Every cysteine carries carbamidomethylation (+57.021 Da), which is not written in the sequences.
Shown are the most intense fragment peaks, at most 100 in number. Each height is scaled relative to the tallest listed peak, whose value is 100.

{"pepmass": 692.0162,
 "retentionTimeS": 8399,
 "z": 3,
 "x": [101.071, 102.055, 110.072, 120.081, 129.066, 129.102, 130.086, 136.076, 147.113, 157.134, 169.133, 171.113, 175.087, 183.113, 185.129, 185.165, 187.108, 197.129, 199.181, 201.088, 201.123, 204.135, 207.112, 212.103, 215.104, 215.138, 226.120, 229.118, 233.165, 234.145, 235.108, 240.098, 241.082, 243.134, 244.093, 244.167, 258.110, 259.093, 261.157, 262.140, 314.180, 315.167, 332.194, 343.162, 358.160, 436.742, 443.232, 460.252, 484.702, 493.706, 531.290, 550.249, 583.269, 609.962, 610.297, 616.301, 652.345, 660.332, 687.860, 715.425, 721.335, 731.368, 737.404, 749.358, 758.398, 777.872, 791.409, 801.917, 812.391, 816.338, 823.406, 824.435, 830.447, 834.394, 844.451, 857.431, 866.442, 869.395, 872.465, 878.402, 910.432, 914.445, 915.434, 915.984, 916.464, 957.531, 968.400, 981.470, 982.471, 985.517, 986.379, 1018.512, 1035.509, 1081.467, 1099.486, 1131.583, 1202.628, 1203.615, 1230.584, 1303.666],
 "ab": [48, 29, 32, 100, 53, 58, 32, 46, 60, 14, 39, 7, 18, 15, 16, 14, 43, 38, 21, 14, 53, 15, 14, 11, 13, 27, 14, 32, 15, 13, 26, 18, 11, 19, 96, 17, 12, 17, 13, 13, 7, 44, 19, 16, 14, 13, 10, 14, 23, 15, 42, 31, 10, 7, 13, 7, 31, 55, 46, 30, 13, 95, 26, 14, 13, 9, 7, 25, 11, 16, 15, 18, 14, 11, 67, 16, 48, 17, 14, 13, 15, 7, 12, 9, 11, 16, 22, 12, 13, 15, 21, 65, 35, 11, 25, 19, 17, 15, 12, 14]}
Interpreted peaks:
mz,ion
101.071,a2
102.055,Imm-E
129.066,b2
129.102,y1-H2O
130.086,y1-NH3
147.113,y1
244.093,b3
261.157,y2
315.167,a4
343.162,b4
358.160,int(VEE)
652.345,y12++
687.860,y13++
715.425,y6
737.404,y14++
801.917,y15++
830.447,y7
857.431,y16-H2O++
866.442,y16++
915.984,y17++
1018.512,y9
1131.583,y10
1202.628,y11
1303.666,y12
Sequences that fit: {"GADVEEVATAIGMDQRIGNK": "firm"}
Formula: C85H144N26O32S
Theoretical neutral mass: 2073.0161 Da
Precursor mass error: +5.2 ppm
Bonds covered: 14 of 19
Organism: Homo sapiens
Precursor neutral mass: 2073.027 Da

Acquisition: Sample species: Homo sapiens. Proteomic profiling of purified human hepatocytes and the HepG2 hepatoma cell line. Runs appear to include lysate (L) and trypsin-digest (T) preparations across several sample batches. The fragmentation method was HCD.